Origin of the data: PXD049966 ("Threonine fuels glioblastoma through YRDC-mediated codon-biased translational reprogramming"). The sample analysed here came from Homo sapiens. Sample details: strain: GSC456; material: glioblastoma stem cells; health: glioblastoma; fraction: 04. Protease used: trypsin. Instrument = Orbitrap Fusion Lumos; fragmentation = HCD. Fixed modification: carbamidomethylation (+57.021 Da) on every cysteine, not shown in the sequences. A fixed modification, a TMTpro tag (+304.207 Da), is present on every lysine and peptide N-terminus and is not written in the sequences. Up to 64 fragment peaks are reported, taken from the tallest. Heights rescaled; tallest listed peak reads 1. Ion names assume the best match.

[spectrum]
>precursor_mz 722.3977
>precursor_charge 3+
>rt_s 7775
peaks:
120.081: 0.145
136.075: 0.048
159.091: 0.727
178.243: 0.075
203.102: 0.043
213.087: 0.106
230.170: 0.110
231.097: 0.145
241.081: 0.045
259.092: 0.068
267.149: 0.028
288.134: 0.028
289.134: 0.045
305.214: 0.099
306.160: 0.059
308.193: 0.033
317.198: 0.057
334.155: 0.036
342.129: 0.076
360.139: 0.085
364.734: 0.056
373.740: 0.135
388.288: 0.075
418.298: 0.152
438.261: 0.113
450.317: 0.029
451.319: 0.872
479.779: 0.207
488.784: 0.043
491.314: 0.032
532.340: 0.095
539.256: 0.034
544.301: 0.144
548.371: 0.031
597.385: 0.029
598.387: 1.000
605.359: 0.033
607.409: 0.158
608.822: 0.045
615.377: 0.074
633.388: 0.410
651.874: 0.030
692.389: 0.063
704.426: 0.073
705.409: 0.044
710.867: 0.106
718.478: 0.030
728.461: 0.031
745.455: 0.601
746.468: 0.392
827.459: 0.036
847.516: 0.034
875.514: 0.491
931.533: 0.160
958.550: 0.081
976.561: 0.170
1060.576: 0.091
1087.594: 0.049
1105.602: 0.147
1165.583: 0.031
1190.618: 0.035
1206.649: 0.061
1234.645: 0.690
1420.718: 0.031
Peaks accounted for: 451.319 [y1 +K], 598.387 [y2 +F], 745.455 [y3 +F], 931.533 [y4 +W], 1060.576 [y5 +E], 418.298 [b1 +L], 532.340 [b2 +N], 633.388 [b3 +T], 746.468 [b4 +L], 875.514 [b5 +E], 976.561 [b6 +T], 1105.602 [b7 +E], 1234.645 [b8 +E], 1420.718 [b9 +W], 615.377 [b3-H2O], 728.461 [b4-H2O], 958.550 [b6-H2O], 1087.594 [b7-H2O], 718.478 [a4], 847.516 [a5], 1206.649 [a8], 203.102 [internal ET-CO], 213.087 [internal ET-H2O], 231.097 [internal ET], 241.081 [internal EE-H2O], 259.092 [internal EE], 306.160 [internal WF-CO], 334.155 [internal WF], 342.129 [internal ETE-H2O], 360.139 [internal ETE], 120.081 [imm(F)], 159.091 [imm(W)], 305.214 [intact tag]
Top candidate: LNTLETEEWFFK
Match probability: 99%
Modifications: only the fixed ones | Calculated mass: 2164.1702 Da | Precursor error: +0.5 ppm | Explained intensity: 78% | Backbone bonds with an ion: 11 of 11 | Protein: Tyrosine-protein kinase Lyn (LYN, P07948) | Location: 121-132 | Species: Homo sapiens | Measured neutral mass: 2164.171 Da